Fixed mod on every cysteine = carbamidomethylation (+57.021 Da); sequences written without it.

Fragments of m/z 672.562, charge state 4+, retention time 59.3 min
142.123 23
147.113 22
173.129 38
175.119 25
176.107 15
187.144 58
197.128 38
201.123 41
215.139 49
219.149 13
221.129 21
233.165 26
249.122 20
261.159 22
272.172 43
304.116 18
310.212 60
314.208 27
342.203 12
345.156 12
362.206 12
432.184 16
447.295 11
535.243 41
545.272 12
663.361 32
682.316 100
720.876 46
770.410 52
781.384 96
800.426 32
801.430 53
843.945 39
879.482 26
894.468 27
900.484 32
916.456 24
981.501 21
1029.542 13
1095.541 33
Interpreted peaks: 175.119 [y1 +R]
Suggested sequence: AVM[Oxidation]VSHYIHDLSSEM[Oxidation]FNEFDKR
Reliability: tentative

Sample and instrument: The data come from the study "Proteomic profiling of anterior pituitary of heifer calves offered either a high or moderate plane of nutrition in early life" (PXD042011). The origin of the sample is Bos taurus. Peptides were produced with trypsin as the protease. Mass spectrometer: Q Exactive HF. Fragmentation method: HCD.